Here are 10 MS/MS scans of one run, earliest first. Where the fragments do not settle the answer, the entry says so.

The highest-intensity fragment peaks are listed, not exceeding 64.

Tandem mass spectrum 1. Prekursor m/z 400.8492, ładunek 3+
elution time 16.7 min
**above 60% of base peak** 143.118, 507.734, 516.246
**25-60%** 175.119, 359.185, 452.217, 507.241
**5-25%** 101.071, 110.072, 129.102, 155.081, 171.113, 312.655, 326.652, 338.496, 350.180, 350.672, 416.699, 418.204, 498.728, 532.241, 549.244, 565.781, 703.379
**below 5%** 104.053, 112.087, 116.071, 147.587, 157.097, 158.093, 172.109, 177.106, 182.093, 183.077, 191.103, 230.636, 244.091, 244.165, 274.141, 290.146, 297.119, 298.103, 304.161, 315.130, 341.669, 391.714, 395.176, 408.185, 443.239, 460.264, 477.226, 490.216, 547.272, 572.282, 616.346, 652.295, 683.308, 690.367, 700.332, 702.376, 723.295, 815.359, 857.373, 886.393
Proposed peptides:
#1 HRSPC(+71.04)MQDR - 40%
Peak labels: [(101.07, "Q immonium"), (104.05, "M immonium"), (110.07, "H immonium"), (112.09, "R-NH3 immonium"), (147.59, "b2 2+"), (158.09, "y1-NH3"), (175.12, "y1"), (191.10, "b3 2+"), (290.15, "y2"), (326.65, "b5 2+"), (395.18, "precursor-NH3 3+"), (418.20, "y3"), (532.24, "y8 2+"), (549.24, "y4"), (652.30, "b5"), (723.30, "y5")]

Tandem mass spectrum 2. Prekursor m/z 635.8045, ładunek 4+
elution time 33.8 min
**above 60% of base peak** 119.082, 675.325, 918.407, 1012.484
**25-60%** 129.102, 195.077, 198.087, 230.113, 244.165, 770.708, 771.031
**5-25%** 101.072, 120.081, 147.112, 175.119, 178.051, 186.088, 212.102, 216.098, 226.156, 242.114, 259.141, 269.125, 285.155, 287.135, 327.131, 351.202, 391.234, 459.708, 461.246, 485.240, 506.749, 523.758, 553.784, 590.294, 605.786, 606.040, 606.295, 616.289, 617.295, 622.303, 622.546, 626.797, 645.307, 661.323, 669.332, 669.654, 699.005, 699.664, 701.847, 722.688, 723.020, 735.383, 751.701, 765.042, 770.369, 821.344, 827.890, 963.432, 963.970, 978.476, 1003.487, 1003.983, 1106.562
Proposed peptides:
#1 TQGSAAPGSKDHLNEKPC(+57.02)AEAGSAR picked at isotope +1 - 99%
Peak labels: [(101.07, "Q immonium"), (175.12, "y1"), (186.09, "internal-QG"), (198.09, "internal-GSA-H2O"), (212.10, "b2-H2O"), (216.10, "internal-GSA"), (226.16, "internal-KP"), (230.11, "b2"), (242.11, "internal-PGS"), (259.14, "a3"), (269.13, "b3-H2O"), (287.14, "b3"), (459.71, "y9 2+"), (461.25, "y5"), (523.76, "y10 2+"), (590.29, "y6"), (617.30, "b13-NH3 2+"), (645.31, "y12 2+"), (661.32, "y7"), (675.33, "y19 3+"), (699.01, "y20 3+"), (701.85, "y13 2+"), (722.69, "y21 3+"), (723.02, "y21 3+ M+1"), (751.70, "y22 3+"), (770.37, "y14 2+"), (770.71, "y23 3+"), (821.34, "y8"), (827.89, "y15 2+"), (918.41, "y9"), (963.97, "y18 2+"), (1003.49, "y19-H2O 2+"), (1003.98, "y19-NH3 2+"), (1012.48, "y19 2+")]

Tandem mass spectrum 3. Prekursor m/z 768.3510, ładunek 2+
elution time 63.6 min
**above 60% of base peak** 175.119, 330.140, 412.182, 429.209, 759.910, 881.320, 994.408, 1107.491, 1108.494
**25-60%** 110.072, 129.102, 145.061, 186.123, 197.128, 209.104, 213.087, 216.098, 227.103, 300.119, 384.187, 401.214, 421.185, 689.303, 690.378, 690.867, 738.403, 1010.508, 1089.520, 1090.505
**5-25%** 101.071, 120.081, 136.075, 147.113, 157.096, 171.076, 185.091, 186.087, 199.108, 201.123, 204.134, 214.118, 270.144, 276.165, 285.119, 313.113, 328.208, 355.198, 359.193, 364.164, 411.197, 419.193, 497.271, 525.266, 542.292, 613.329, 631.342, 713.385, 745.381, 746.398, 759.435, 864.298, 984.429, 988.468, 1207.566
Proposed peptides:
#1 SPDFTNENP(+15.99)LETR - 70%
Peak labels: [(120.08, "F immonium"), (157.10, "a2"), (175.12, "y1"), (185.09, "b2"), (276.17, "y2"), (300.12, "b3"), (429.21, "y7-NH3 2+"), (613.33, "y5-H2O"), (631.34, "y5"), (745.38, "y6"), (988.47, "y8"), (1089.52, "y9")]

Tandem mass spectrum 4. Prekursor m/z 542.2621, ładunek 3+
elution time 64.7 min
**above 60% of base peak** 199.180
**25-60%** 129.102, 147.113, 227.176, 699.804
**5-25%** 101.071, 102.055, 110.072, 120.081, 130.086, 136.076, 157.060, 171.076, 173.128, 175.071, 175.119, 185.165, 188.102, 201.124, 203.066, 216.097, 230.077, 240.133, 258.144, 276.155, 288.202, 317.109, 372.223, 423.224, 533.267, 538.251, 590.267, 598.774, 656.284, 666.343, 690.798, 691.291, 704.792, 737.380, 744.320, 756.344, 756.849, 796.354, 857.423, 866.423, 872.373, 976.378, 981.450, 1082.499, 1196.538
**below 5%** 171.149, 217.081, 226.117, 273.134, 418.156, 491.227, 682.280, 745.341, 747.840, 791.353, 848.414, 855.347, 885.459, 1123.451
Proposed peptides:
#1 LLSDNTDEAKDFQ(+0.98)K - 99%
Peak labels: [(102.06, "E immonium"), (120.08, "F immonium"), (129.10, "y1-H2O"), (130.09, "y1-NH3"), (147.11, "y1"), (173.13, "internal-LS-CO"), (175.07, "internal-SD-CO"), (188.10, "internal-NT-CO"), (199.18, "a2"), (201.12, "internal-LS"), (203.07, "internal-SD"), (216.10, "internal-NT"), (217.08, "internal-TD"), (227.18, "b2"), (230.08, "internal-DN"), (258.14, "y2-H2O"), (276.16, "y2"), (317.11, "internal-SDN"), (418.16, "internal-SDNT"), (423.22, "y3"), (491.23, "y8 2+"), (538.25, "y4"), (590.27, "y10-NH3 2+"), (598.77, "y10 2+"), (656.28, "y11 2+"), (666.34, "y5"), (690.80, "y12-H2O 2+"), (691.29, "y12-NH3 2+"), (699.80, "y12 2+"), (737.38, "y6"), (747.84, "y13-NH3 2+"), (756.34, "y13 2+"), (756.85, "y13 2+ M+1"), (848.41, "y7-H2O"), (866.42, "y7"), (981.45, "y8"), (1082.50, "y9"), (1196.54, "y10")]

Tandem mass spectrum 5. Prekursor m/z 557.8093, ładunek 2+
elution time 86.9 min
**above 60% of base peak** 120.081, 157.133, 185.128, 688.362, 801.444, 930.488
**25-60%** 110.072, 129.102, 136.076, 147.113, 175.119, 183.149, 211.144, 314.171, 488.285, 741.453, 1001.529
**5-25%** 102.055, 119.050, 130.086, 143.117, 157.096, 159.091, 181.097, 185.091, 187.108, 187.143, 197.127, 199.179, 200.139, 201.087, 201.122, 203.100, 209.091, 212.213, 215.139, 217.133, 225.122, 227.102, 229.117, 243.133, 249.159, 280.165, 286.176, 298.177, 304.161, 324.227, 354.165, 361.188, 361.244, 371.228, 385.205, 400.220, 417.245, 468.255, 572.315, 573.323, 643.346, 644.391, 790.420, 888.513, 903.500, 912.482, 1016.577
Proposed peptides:
#1 LAELEAALQ(+0.98)R - 99%
Peak labels: [(102.06, "E immonium"), (157.13, "a2"), (175.12, "y1"), (185.13, "b2"), (201.09, "internal-AE"), (215.14, "internal-EL-CO"), (225.12, "internal-EL-H2O"), (243.13, "internal-EL"), (280.17, "y5 2+"), (286.18, "a3"), (304.16, "y2"), (314.17, "b3"), (385.21, "internal-LEAA"), (400.22, "y3-NH3"), (417.25, "y3"), (488.29, "y4"), (688.36, "y6"), (801.44, "y7"), (912.48, "y8-H2O"), (930.49, "y8"), (1001.53, "y9")]

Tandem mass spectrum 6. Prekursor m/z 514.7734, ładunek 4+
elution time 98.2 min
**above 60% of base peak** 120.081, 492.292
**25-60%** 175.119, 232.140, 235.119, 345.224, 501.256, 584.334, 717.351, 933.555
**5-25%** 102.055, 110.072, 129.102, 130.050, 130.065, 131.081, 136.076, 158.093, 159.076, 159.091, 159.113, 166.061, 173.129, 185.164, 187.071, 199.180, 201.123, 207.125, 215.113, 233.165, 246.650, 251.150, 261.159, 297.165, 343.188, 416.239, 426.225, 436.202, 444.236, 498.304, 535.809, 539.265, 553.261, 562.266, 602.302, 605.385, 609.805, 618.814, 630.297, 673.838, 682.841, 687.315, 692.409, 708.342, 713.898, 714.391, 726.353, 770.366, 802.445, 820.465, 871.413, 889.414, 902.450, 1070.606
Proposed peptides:
#1 RWTGEGTTPHLQSIFLGR - 99%
Peak labels: [(102.06, "E immonium"), (110.07, "H immonium"), (120.08, "F immonium"), (131.08, "internal-TG-CO"), (158.09, "y1-NH3"), (159.08, "internal-TG"), (159.09, "W immonium"), (173.13, "internal-SI-CO"), (175.12, "y1"), (187.07, "internal-GE"), (201.12, "internal-SI"), (207.13, "internal-PH-CO"), (215.11, "y2-NH3"), (232.14, "y2"), (233.17, "internal-IF-CO"), (235.12, "internal-PH"), (246.65, "y4 2+"), (251.15, "internal-HL"), (261.16, "internal-IF"), (343.19, "b2"), (345.22, "y3"), (416.24, "a3"), (426.23, "b3-H2O"), (436.20, "b8-H2O 2+"), (444.24, "b3"), (492.29, "y4"), (501.26, "b4"), (535.81, "y9 2+"), (553.26, "b10-H2O 2+"), (562.27, "b10 2+"), (584.33, "y10 2+"), (602.30, "a5"), (609.81, "b11-H2O 2+"), (618.81, "b11 2+"), (630.30, "b5"), (673.84, "b12-H2O 2+"), (682.84, "b12 2+"), (687.32, "b6"), (692.41, "y6"), (713.90, "y13 2+"), (717.35, "b13-H2O 2+"), (726.35, "b13 2+"), (770.37, "b7-H2O"), (820.47, "y7"), (871.41, "b8-H2O"), (889.41, "b8"), (933.56, "y8"), (1070.61, "y9")]

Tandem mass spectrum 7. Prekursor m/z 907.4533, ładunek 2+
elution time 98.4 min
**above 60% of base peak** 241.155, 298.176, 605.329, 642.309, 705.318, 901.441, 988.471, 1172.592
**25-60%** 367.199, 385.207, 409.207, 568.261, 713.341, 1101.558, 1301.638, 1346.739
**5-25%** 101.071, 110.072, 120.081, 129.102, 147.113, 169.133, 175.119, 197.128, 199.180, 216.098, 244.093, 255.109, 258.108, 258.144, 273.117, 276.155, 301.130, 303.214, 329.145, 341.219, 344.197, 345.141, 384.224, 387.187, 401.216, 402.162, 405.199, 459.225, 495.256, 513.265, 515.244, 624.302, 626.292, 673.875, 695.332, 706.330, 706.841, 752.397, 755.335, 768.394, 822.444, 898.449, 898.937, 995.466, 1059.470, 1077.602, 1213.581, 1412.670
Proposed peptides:
#1 (+27.99)-VLGSQEALSPVHYEEK - 90%
Peak labels: [(101.07, "Q immonium"), (110.07, "H immonium"), (129.10, "y1-H2O"), (147.11, "y1"), (169.13, "internal-PV-CO"), (197.13, "internal-PV"), (216.10, "internal-SQ"), (241.16, "b2"), (255.11, "internal-GSQ-H2O"), (258.11, "internal-QE"), (258.14, "y2-H2O"), (273.12, "internal-GSQ"), (276.16, "y2"), (298.18, "b3"), (301.13, "internal-HY"), (329.15, "internal-QEA"), (345.14, "internal-SQE"), (367.20, "b4-H2O"), (385.21, "b4"), (387.19, "y3-H2O"), (402.16, "internal-GSQE"), (405.20, "y3"), (495.26, "b5-H2O"), (513.27, "b5"), (568.26, "y4"), (624.30, "b6-H2O"), (626.29, "internal-PVHYE"), (642.31, "b6"), (695.33, "b7-H2O"), (705.32, "y5"), (706.84, "y12-NH3 2+"), (713.34, "b7"), (755.34, "internal-PVHYEE"), (898.45, "precursor-H2O 2+"), (898.94, "precursor-NH3 2+"), (901.44, "y7"), (988.47, "y8"), (1101.56, "y9"), (1172.59, "y10"), (1301.64, "y11"), (1412.67, "y12-NH3")]

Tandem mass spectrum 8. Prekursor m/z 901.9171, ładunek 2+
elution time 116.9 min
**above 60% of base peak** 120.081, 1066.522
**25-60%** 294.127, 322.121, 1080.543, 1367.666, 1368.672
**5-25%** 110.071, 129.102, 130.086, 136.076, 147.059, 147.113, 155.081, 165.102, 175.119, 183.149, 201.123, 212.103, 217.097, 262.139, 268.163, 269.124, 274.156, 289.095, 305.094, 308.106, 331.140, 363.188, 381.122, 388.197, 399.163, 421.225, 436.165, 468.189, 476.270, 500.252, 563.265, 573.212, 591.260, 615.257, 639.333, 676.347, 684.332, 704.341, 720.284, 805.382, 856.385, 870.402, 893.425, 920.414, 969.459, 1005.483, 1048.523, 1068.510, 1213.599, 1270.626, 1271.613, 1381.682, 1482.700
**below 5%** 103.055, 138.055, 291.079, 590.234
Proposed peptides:
#1 FC(+71.04)NPGFPIGC(+57.02)YITDK - 75%
Peak labels: [(120.08, "F immonium"), (129.10, "y1-H2O"), (130.09, "y1-NH3"), (136.08, "Y immonium"), (147.11, "y1"), (155.08, "internal-PG"), (212.10, "internal-NP"), (262.14, "y2"), (268.16, "internal-PIG"), (269.12, "internal-NPG"), (289.10, "internal-C(+71.04)N"), (294.13, "a2"), (322.12, "b2"), (331.14, "internal-IGC(+57.02)"), (363.19, "y3"), (381.12, "internal-GC(+57.02)Y"), (436.17, "b3"), (476.27, "y4"), (573.21, "b5-NH3"), (590.23, "b5"), (591.26, "internal-PIGC(+57.02)Y"), (639.33, "y5"), (684.33, "y12 2+"), (704.34, "internal-PIGC(+57.02)YI"), (720.28, "b6-NH3"), (856.39, "y7"), (969.46, "y8"), (1066.52, "y9"), (1213.60, "y10"), (1367.67, "y12"), (1368.67, "y12 M+1")]

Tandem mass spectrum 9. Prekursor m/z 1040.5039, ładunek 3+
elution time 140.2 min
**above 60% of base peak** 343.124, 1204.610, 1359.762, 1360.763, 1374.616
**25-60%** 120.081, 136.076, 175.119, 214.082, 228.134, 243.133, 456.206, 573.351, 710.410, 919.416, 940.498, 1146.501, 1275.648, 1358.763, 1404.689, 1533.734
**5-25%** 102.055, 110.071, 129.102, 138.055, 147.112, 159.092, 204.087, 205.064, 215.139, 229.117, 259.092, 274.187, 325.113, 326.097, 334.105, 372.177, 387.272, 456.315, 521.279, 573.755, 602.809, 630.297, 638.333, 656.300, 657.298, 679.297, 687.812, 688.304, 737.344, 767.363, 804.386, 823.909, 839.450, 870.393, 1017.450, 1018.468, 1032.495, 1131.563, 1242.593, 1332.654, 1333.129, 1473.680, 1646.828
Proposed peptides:
#1 (+27.99)-NAEIGNKDFELDVLEEAYTTEHWLVR - 80%
Peak labels: [(102.06, "E immonium"), (110.07, "H immonium"), (120.08, "F immonium"), (136.08, "Y immonium"), (159.09, "W immonium"), (175.12, "y1"), (214.08, "b2"), (215.14, "internal-EI-CO"), (229.12, "internal-LD"), (243.13, "internal-EI"), (259.09, "internal-EE"), (274.19, "y2"), (325.11, "b3-H2O"), (326.10, "b3-NH3"), (343.12, "b3"), (372.18, "internal-LEE"), (387.27, "y3"), (456.21, "b4"), (521.28, "y8 2+"), (573.35, "y4"), (573.76, "b10 2+"), (602.81, "y9 2+"), (630.30, "b11 2+"), (638.33, "y10 2+"), (679.30, "b12-NH3 2+"), (687.81, "b12 2+"), (710.41, "y5"), (737.34, "b13 2+"), (767.36, "y12 2+"), (823.91, "y13 2+"), (839.45, "y6"), (870.39, "b8"), (940.50, "y7"), (1146.50, "b10"), (1204.61, "y9"), (1275.65, "y10"), (1332.65, "y22 2+"), (1374.62, "b12"), (1404.69, "y11"), (1473.68, "b13"), (1533.73, "y12"), (1646.83, "y13")]

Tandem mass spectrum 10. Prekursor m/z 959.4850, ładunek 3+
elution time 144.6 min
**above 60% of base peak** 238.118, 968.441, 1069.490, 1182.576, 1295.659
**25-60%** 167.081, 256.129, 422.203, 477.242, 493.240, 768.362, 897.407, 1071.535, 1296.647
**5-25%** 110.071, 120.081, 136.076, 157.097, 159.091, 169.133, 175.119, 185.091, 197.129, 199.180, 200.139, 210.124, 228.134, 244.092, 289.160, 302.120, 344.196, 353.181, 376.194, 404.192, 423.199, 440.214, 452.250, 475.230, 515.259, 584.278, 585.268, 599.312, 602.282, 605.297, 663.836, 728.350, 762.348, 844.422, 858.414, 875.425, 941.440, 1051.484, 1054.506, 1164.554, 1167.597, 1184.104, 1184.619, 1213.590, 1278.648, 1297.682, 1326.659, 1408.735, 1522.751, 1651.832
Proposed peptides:
#1 (+27.99)-NLPSAPVFGNSIENILLTAEYQTSNR - 85%
Peak labels: [(120.08, "F immonium"), (136.08, "Y immonium"), (157.10, "internal-PS-CO"), (167.08, "internal-PS-H2O"), (169.13, "internal-PV-CO"), (175.12, "y1"), (185.09, "internal-PS"), (197.13, "internal-PV"), (228.13, "a2"), (238.12, "b2-H2O"), (244.09, "internal-EN"), (256.13, "b2"), (289.16, "y2"), (344.20, "internal-PVF"), (353.18, "b3"), (376.19, "y3"), (422.20, "b4-H2O"), (440.21, "b4"), (452.25, "internal-PSAPV"), (477.24, "y4"), (493.24, "b5-H2O"), (515.26, "internal-PVFGN"), (605.30, "y5"), (768.36, "y6"), (897.41, "y7"), (968.44, "y8"), (1051.48, "y9-H2O"), (1069.49, "y9"), (1164.55, "y10-H2O"), (1182.58, "y10"), (1295.66, "y11"), (1408.74, "y12"), (1651.83, "y14")]

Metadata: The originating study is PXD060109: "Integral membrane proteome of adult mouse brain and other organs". Species sampled: Mus musculus. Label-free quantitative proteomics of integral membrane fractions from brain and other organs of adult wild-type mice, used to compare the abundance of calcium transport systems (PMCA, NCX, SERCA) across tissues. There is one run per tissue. Experimental condition: genotype: wild type; material: intestine; extract: integral membrane fraction (carbonate-extracted); time: adult. Digested with trypsin.